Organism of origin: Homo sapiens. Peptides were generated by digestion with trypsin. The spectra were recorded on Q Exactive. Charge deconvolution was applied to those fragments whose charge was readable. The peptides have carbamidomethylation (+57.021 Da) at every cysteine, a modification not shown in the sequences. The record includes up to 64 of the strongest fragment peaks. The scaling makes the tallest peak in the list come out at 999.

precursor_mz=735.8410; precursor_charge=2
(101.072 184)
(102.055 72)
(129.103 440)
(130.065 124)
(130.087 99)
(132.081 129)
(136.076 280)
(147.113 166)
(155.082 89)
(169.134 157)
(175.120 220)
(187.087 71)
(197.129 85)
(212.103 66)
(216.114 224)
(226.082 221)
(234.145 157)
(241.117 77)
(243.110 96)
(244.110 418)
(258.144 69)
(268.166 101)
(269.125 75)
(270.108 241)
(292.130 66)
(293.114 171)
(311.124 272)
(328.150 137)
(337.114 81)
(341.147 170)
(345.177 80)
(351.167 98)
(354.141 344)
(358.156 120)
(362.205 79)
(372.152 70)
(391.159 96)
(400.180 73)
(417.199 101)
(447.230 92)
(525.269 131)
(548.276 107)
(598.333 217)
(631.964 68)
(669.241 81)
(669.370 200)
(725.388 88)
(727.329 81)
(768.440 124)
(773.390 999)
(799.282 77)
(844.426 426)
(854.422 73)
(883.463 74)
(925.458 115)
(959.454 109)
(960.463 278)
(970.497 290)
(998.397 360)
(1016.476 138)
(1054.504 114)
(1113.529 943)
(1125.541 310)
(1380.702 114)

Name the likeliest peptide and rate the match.
GWNPGDAPQTSQGR
Certainty: near certain

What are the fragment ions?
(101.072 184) immonium Q
(102.055 72) n/a
(129.103 440) n/a
(130.065 124) n/a
(130.087 99) n/a
(132.081 129) n/a
(136.076 280) n/a
(147.113 166) n/a
(155.082 89) n/a
(169.134 157) n/a
(175.120 220) y1
(187.087 71) n/a
(197.129 85) n/a
(212.103 66) n/a
(216.114 224) a2
(226.082 221) n/a
(234.145 157) n/a
(241.117 77) n/a
(243.110 96) n/a
(244.110 418) b2
(258.144 69) n/a
(268.166 101) n/a
(269.125 75) int NPG
(270.108 241) int PGD
(292.130 66) n/a
(293.114 171) n/a
(311.124 272) n/a
(328.150 137) n/a
(337.114 81) n/a
(341.147 170) int PGDA
(345.177 80) n/a
(351.167 98) n/a
(354.141 344) n/a
(358.156 120) b3
(362.205 79) n/a
(372.152 70) n/a
(391.159 96) n/a
(400.180 73) n/a
(417.199 101) n/a
(447.230 92) y4
(525.269 131) n/a
(548.276 107) y5
(598.333 217) n/a
(631.964 68) n/a
(669.241 81) n/a
(669.370 200) n/a
(725.388 88) n/a
(727.329 81) precursor-NH3++
(768.440 124) n/a
(773.390 999) y7
(799.282 77) n/a
(844.426 426) y8
(854.422 73) n/a
(883.463 74) n/a
(925.458 115) n/a
(959.454 109) y9
(960.463 278) n/a
(970.497 290) n/a
(998.397 360) n/a
(1016.476 138) y10
(1054.504 114) n/a
(1113.529 943) y11
(1125.541 310) n/a
(1380.702 114) n/a

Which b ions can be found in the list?
b2 and b3.

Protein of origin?
Zinc finger protein 276 (ZNF276, Q8N554), residues 276 to 289.